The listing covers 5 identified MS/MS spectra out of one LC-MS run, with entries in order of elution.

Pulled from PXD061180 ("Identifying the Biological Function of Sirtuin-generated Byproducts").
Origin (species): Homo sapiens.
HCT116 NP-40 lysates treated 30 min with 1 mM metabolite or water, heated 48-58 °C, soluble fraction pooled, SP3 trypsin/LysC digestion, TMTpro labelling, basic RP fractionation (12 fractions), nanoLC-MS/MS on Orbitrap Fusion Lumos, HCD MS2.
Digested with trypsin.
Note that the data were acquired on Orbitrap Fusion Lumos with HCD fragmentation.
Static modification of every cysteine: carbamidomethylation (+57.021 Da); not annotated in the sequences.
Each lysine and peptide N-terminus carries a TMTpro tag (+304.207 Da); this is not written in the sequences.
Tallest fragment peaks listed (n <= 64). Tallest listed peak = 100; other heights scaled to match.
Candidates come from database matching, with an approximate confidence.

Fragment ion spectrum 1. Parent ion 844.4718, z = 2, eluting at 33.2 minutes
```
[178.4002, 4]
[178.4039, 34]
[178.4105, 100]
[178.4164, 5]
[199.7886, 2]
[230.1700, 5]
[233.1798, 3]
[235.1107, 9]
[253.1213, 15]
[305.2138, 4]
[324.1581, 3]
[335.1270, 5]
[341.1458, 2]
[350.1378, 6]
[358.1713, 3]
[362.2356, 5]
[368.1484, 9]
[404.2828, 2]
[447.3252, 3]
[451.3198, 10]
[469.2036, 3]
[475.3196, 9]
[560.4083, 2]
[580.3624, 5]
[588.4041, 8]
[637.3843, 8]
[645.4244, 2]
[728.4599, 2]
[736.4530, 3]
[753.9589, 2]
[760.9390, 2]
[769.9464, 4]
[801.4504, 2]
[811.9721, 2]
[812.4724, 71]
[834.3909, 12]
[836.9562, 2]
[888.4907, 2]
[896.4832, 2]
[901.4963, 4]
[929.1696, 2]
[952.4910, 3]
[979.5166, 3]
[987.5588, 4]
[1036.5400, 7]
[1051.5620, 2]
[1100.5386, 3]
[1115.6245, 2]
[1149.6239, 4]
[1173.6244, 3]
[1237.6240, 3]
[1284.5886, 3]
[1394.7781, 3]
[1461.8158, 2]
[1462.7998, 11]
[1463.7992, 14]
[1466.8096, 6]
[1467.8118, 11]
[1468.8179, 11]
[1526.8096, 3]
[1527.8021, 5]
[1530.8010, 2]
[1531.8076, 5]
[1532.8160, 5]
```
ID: GLLGM[+15.9949]CVGEK
Estimated confidence: strong, 90%
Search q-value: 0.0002 | Protein match: Peptidyl-prolyl cis-trans isomerase FKBP9 (FKBP9, O95302) | Residues: 209-218
Fragment ions:
```
[178.4002, 4] [?]
[178.4039, 34] [?]
[178.4105, 100] [?]
[178.4164, 5] [?]
[199.7886, 2] [?]
[230.1700, 5] [?]
[233.1798, 3] [?]
[235.1107, 9] [?]
[253.1213, 15] [?]
[305.2138, 4] [intact tag]
[324.1581, 3] [?]
[335.1270, 5] [?]
[341.1458, 2] [?]
[350.1378, 6] [?]
[358.1713, 3] [?]
[362.2356, 5] [b(1)]
[368.1484, 9] [?]
[404.2828, 2] [?]
[447.3252, 3] [a(2)]
[451.3198, 10] [y(1)]
[469.2036, 3] [?]
[475.3196, 9] [b(2)]
[560.4083, 2] [a(3)]
[580.3624, 5] [y(2)]
[588.4041, 8] [b(3)]
[637.3843, 8] [y(3)]
[645.4244, 2] [b(4)]
[728.4599, 2] [b(5)-CH4SO]
[736.4530, 3] [y(4)]
[753.9589, 2] [?]
[760.9390, 2] [?]
[769.9464, 4] [?]
[801.4504, 2] [?]
[811.9721, 2] [?]
[812.4724, 71] [precursor-CH4SO²⁺]
[834.3909, 12] [?]
[836.9562, 2] [?]
[888.4907, 2] [b(6)-CH4SO]
[896.4832, 2] [y(5)]
[901.4963, 4] [?]
[929.1696, 2] [?]
[952.4910, 3] [b(6)]
[979.5166, 3] [y(6)-CH4SO]
[987.5588, 4] [b(7)-CH4SO]
[1036.5400, 7] [y(7)-CH4SO]
[1051.5620, 2] [b(7)]
[1100.5386, 3] [y(7)]
[1115.6245, 2] [?]
[1149.6239, 4] [y(8)-CH4SO]
[1173.6244, 3] [b(9)-CH4SO]
[1237.6240, 3] [b(9)]
[1284.5886, 3] [?]
[1394.7781, 3] [?]
[1461.8158, 2] [?]
[1462.7998, 11] [?]
[1463.7992, 14] [?]
[1466.8096, 6] [?]
[1467.8118, 11] [?]
[1468.8179, 11] [?]
[1526.8096, 3] [?]
[1527.8021, 5] [?]
[1530.8010, 2] [?]
[1531.8076, 5] [?]
[1532.8160, 5] [?]
```

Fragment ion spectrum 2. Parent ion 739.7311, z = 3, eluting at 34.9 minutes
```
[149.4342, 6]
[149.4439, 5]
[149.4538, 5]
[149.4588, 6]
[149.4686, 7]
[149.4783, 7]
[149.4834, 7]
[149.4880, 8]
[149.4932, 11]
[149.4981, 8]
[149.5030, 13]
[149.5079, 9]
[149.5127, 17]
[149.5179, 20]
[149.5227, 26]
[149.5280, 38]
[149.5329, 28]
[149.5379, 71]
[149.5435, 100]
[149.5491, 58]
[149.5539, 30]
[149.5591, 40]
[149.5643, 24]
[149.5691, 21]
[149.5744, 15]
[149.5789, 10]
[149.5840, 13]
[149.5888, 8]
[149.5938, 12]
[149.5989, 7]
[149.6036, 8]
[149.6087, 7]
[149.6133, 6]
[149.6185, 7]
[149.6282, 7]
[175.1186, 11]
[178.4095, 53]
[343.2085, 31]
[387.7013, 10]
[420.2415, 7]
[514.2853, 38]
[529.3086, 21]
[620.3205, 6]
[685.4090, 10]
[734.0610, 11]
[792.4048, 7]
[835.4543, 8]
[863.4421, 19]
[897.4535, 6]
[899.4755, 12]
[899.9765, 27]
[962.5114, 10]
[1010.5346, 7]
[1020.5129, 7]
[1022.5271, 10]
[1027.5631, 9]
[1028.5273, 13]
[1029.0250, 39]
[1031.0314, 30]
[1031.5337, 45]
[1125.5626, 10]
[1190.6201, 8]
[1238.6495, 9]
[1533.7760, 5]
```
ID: DEATAAVIDLNDRPIGSR
Estimated confidence: very strong, 99%
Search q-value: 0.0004 | Protein match: RNA-binding protein 12 (RBM12, Q9NTZ6) | Residues: 908-925
Fragment ions:
```
[149.4342, 6] [?]
[149.4439, 5] [?]
[149.4538, 5] [?]
[149.4588, 6] [?]
[149.4686, 7] [?]
[149.4783, 7] [?]
[149.4834, 7] [?]
[149.4880, 8] [?]
[149.4932, 11] [?]
[149.4981, 8] [?]
[149.5030, 13] [?]
[149.5079, 9] [?]
[149.5127, 17] [?]
[149.5179, 20] [?]
[149.5227, 26] [?]
[149.5280, 38] [?]
[149.5329, 28] [?]
[149.5379, 71] [?]
[149.5435, 100] [?]
[149.5491, 58] [?]
[149.5539, 30] [?]
[149.5591, 40] [?]
[149.5643, 24] [?]
[149.5691, 21] [?]
[149.5744, 15] [?]
[149.5789, 10] [?]
[149.5840, 13] [?]
[149.5888, 8] [?]
[149.5938, 12] [?]
[149.5989, 7] [?]
[149.6036, 8] [?]
[149.6087, 7] [?]
[149.6133, 6] [?]
[149.6185, 7] [?]
[149.6282, 7] [?]
[175.1186, 11] [y(1)]
[178.4095, 53] [?]
[343.2085, 31] [y(6)²⁺]
[387.7013, 10] [?]
[420.2415, 7] [b(1)]
[514.2853, 38] [y(9)²⁺]
[529.3086, 21] [y(5)]
[620.3205, 6] [b(3)]
[685.4090, 10] [y(6)]
[734.0610, 11] [precursor-NH3³⁺]
[792.4048, 7] [b(5)]
[835.4543, 8] [?]
[863.4421, 19] [b(6)]
[897.4535, 6] [y(8)-NH3]
[899.4755, 12] [y(17)²⁺]
[899.9765, 27] [?]
[962.5114, 10] [b(7)]
[1010.5346, 7] [y(9)-NH3]
[1020.5129, 7] [?]
[1022.5271, 10] [?]
[1027.5631, 9] [y(9)]
[1028.5273, 13] [?]
[1029.0250, 39] [?]
[1031.0314, 30] [?]
[1031.5337, 45] [?]
[1125.5626, 10] [y(10)-NH3]
[1190.6201, 8] [b(9)]
[1238.6495, 9] [y(11)-NH3]
[1533.7760, 5] [?]
```

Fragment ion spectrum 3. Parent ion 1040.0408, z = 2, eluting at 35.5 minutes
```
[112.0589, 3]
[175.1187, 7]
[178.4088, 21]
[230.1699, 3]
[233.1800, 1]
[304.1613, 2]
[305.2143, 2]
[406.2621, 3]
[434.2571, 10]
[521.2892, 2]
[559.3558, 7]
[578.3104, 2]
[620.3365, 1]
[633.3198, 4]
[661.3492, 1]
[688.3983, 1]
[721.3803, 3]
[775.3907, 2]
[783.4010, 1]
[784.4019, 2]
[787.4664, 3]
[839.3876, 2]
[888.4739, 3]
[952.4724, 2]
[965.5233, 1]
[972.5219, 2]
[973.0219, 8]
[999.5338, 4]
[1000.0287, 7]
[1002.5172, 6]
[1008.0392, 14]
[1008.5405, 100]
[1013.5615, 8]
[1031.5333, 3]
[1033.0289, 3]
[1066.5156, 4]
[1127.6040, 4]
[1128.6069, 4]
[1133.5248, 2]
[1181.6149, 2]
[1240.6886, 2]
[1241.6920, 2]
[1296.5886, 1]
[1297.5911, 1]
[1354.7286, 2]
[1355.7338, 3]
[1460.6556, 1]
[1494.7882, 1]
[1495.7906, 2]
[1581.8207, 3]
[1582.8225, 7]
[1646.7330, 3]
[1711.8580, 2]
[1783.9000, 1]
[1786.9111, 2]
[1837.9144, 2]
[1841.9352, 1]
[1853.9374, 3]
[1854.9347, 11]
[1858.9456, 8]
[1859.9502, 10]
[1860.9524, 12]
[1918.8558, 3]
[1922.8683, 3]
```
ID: ESGM[+15.9949]NLNPEVEGTLIR
Estimated confidence: very strong, 99%
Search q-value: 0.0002 | Protein match: Ribosome-recycling factor, mitochondrial (MRRF, Q96E11) | Residues: 164-179
Fragment ions:
```
[112.0589, 3] [?]
[175.1187, 7] [y(1)]
[178.4088, 21] [?]
[230.1699, 3] [?]
[233.1800, 1] [?]
[304.1613, 2] [?]
[305.2143, 2] [intact tag]
[406.2621, 3] [a(1)]
[434.2571, 10] [b(1)]
[521.2892, 2] [b(2)]
[559.3558, 7] [y(5)]
[578.3104, 2] [b(3)]
[620.3365, 1] [?]
[633.3198, 4] [?]
[661.3492, 1] [b(4)-CH4SO]
[688.3983, 1] [y(6)]
[721.3803, 3] [?]
[775.3907, 2] [b(5)-CH4SO]
[783.4010, 1] [?]
[784.4019, 2] [?]
[787.4664, 3] [y(7)]
[839.3876, 2] [b(5)]
[888.4739, 3] [b(6)-CH4SO]
[952.4724, 2] [b(6)]
[965.5233, 1] [?]
[972.5219, 2] [?]
[973.0219, 8] [?]
[999.5338, 4] [?]
[1000.0287, 7] [?]
[1002.5172, 6] [b(7)-CH4SO]
[1008.0392, 14] [precursor-CH4SO²⁺]
[1008.5405, 100] [?]
[1013.5615, 8] [y(9)]
[1031.5333, 3] [precursor-NH3²⁺]
[1033.0289, 3] [?]
[1066.5156, 4] [b(7)]
[1127.6040, 4] [y(10)]
[1128.6069, 4] [y(10) iso1]
[1133.5248, 2] [?]
[1181.6149, 2] [?]
[1240.6886, 2] [y(11)]
[1241.6920, 2] [y(11) iso1]
[1296.5886, 1] [?]
[1297.5911, 1] [?]
[1354.7286, 2] [y(12)]
[1355.7338, 3] [?]
[1460.6556, 1] [?]
[1494.7882, 1] [y(14)-CH4SO]
[1495.7906, 2] [y(14)-CH4SO iso1]
[1581.8207, 3] [y(15)-CH4SO]
[1582.8225, 7] [?]
[1646.7330, 3] [?]
[1711.8580, 2] [?]
[1783.9000, 1] [?]
[1786.9111, 2] [?]
[1837.9144, 2] [?]
[1841.9352, 1] [?]
[1853.9374, 3] [?]
[1854.9347, 11] [?]
[1858.9456, 8] [?]
[1859.9502, 10] [?]
[1860.9524, 12] [?]
[1918.8558, 3] [?]
[1922.8683, 3] [?]
```

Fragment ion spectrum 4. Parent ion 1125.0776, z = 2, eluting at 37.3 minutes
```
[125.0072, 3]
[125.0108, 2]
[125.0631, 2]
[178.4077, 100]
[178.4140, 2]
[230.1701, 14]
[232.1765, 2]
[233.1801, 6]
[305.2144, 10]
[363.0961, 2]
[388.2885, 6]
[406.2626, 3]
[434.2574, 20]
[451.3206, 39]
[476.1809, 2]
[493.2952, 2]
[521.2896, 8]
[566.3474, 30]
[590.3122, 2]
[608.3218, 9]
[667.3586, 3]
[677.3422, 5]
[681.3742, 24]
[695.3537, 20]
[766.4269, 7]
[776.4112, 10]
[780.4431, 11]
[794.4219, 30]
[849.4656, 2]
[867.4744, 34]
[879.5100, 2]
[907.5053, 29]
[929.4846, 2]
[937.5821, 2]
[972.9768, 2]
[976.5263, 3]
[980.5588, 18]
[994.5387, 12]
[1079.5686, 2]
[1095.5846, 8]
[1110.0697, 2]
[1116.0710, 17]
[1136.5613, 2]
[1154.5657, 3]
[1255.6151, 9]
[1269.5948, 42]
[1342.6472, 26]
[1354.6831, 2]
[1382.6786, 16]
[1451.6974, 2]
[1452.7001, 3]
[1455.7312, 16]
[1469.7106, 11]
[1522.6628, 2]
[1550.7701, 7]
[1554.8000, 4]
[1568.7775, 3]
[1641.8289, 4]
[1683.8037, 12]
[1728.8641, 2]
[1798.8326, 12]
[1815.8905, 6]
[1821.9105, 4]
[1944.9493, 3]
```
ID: ESSSVLSCDISVDDK
Estimated confidence: very strong, 99%
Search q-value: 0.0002
Fragment ions:
```
[125.0072, 3] [?]
[125.0108, 2] [?]
[125.0631, 2] [?]
[178.4077, 100] [?]
[178.4140, 2] [?]
[230.1701, 14] [?]
[232.1765, 2] [?]
[233.1801, 6] [?]
[305.2144, 10] [intact tag]
[363.0961, 2] [int(SCD)]
[388.2885, 6] [?]
[406.2626, 3] [a(1)]
[434.2574, 20] [b(1)]
[451.3206, 39] [y(1)]
[476.1809, 2] [int(LSCD)]
[493.2952, 2] [a(2)]
[521.2896, 8] [b(2)]
[566.3474, 30] [y(2)]
[590.3122, 2] [b(3)-H2O]
[608.3218, 9] [b(3)]
[667.3586, 3] [a(4)]
[677.3422, 5] [b(4)-H2O]
[681.3742, 24] [y(3)]
[695.3537, 20] [b(4)]
[766.4269, 7] [a(5)]
[776.4112, 10] [b(5)-H2O]
[780.4431, 11] [y(4)]
[794.4219, 30] [b(5)]
[849.4656, 2] [y(5)-H2O]
[867.4744, 34] [y(5)]
[879.5100, 2] [a(6)]
[907.5053, 29] [b(6)]
[929.4846, 2] [?]
[937.5821, 2] [?]
[972.9768, 2] [?]
[976.5263, 3] [b(7)-H2O]
[980.5588, 18] [y(6)]
[994.5387, 12] [b(7)]
[1079.5686, 2] [?]
[1095.5846, 8] [y(7)]
[1110.0697, 2] [?]
[1116.0710, 17] [precursor-H2O²⁺]
[1136.5613, 2] [b(8)-H2O]
[1154.5657, 3] [b(8)]
[1255.6151, 9] [y(8)]
[1269.5948, 42] [b(9)]
[1342.6472, 26] [y(9)]
[1354.6831, 2] [a(10)]
[1382.6786, 16] [b(10)]
[1451.6974, 2] [b(11)-H2O]
[1452.7001, 3] [b(11)-H2O iso1]
[1455.7312, 16] [y(10)]
[1469.7106, 11] [b(11)]
[1522.6628, 2] [?]
[1550.7701, 7] [b(12)-H2O]
[1554.8000, 4] [y(11)]
[1568.7775, 3] [b(12)]
[1641.8289, 4] [y(12)]
[1683.8037, 12] [b(13)]
[1728.8641, 2] [y(13)]
[1798.8326, 12] [b(14)]
[1815.8905, 6] [y(14)]
[1821.9105, 4] [?]
[1944.9493, 3] [?]
```

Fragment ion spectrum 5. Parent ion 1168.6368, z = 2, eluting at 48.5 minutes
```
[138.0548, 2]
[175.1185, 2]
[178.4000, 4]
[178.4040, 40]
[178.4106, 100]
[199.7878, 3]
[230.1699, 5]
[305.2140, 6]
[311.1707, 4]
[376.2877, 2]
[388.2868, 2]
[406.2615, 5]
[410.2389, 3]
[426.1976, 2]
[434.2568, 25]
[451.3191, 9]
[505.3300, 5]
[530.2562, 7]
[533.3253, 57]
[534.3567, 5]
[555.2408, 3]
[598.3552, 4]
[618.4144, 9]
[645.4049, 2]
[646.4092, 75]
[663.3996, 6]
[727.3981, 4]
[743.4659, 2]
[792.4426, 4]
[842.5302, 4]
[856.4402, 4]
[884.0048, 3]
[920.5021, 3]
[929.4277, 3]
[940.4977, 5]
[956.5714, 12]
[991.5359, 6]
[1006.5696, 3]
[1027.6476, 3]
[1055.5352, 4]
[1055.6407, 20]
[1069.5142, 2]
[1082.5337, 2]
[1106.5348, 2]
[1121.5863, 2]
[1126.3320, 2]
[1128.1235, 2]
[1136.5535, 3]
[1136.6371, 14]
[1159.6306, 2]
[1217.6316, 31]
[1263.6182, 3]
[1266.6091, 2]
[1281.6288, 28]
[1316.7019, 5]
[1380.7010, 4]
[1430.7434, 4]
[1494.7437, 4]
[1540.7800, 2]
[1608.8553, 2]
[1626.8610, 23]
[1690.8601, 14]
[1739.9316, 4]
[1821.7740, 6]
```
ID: EVIPVNVPEAQEEM[+15.9949]K
Estimated confidence: very strong, 99%
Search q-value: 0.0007 | Protein match: Bifunctional glutamate/proline--tRNA ligase (EPRS1, P07814) | Residues: 514-528
Fragment ions:
```
[138.0548, 2] [?]
[175.1185, 2] [?]
[178.4000, 4] [?]
[178.4040, 40] [?]
[178.4106, 100] [?]
[199.7878, 3] [?]
[230.1699, 5] [?]
[305.2140, 6] [intact tag]
[311.1707, 4] [int(PVN)]
[376.2877, 2] [?]
[388.2868, 2] [?]
[406.2615, 5] [a(1)]
[410.2389, 3] [int(PVNV)]
[426.1976, 2] [int(PEAQ)]
[434.2568, 25] [b(1)]
[451.3191, 9] [y(1)]
[505.3300, 5] [a(2)]
[530.2562, 7] [?]
[533.3253, 57] [b(2)]
[534.3567, 5] [y(2)-CH4SO]
[555.2408, 3] [int(PEAQE)]
[598.3552, 4] [y(2)]
[618.4144, 9] [a(3)]
[645.4049, 2] [?]
[646.4092, 75] [b(3)]
[663.3996, 6] [y(3)-CH4SO]
[727.3981, 4] [y(3)]
[743.4659, 2] [b(4)]
[792.4426, 4] [y(4)-CH4SO]
[842.5302, 4] [b(5)]
[856.4402, 4] [y(4)]
[884.0048, 3] [?]
[920.5021, 3] [y(5)-CH4SO]
[929.4277, 3] [?]
[940.4977, 5] [?]
[956.5714, 12] [b(6)]
[991.5359, 6] [y(6)-CH4SO]
[1006.5696, 3] [?]
[1027.6476, 3] [a(7)]
[1055.5352, 4] [y(6)]
[1055.6407, 20] [b(7)]
[1069.5142, 2] [?]
[1082.5337, 2] [?]
[1106.5348, 2] [?]
[1121.5863, 2] [?]
[1126.3320, 2] [?]
[1128.1235, 2] [?]
[1136.5535, 3] [?]
[1136.6371, 14] [precursor-CH4SO²⁺]
[1159.6306, 2] [precursor-H2O²⁺]
[1217.6316, 31] [y(8)-CH4SO]
[1263.6182, 3] [y(8)-H2O]
[1266.6091, 2] [?]
[1281.6288, 28] [y(8)]
[1316.7019, 5] [y(9)-CH4SO]
[1380.7010, 4] [y(9)]
[1430.7434, 4] [y(10)-CH4SO]
[1494.7437, 4] [y(10)]
[1540.7800, 2] [?]
[1608.8553, 2] [?]
[1626.8610, 23] [y(12)-CH4SO]
[1690.8601, 14] [y(12)]
[1739.9316, 4] [?]
[1821.7740, 6] [?]
```